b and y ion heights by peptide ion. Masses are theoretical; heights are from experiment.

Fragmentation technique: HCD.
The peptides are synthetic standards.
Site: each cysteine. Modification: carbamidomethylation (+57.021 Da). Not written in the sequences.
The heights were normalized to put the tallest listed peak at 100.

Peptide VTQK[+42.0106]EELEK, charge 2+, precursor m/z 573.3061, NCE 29
147.113	29	y1
201.123	42	b2
276.155	16	y2
389.239	16	y3
473.248	48	y7++
499.287	7	b4
518.282	24	y4
523.772	84	y8++
647.325	48	y5
757.373	3	b6
817.430	100	y6
870.457	2	b7
945.489	81	y7
1046.536	47	y8

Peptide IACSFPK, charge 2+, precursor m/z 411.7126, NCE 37
147.113	14	y1
185.128	8	b2
244.166	100	y2
391.234	12	y3
478.266	8	y4
638.297	11	y5
709.334	18	y6

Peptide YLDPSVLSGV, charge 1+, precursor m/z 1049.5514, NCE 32
118.086	1	y1
175.108	7	y2
262.140	17	y3
277.155	31	b2
375.224	17	y4
392.182	93	b3
474.292	8	y5
489.234	7	b4
576.266	28	b5
658.377	73	y7
675.335	100	b6
773.404	5	y8
788.419	52	b7
875.451	16	b8
932.472	5	b9

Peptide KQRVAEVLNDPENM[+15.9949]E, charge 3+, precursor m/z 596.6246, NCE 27
148.060	24	y1
295.096	26	y2
356.709	7	b6++
406.243	21	b7++
409.139	13	y3
413.262	5	b3
462.785	27	b8++
519.806	19	b9++
577.320	100	b10++
625.846	10	b11++
635.234	10	y5
690.367	52	b12++
712.410	6	b6
747.389	62	b13++
750.261	2	y6
811.478	14	b7
820.907	15	b14++
924.562	4	b8
1038.605	3	b9
1153.632	11	b10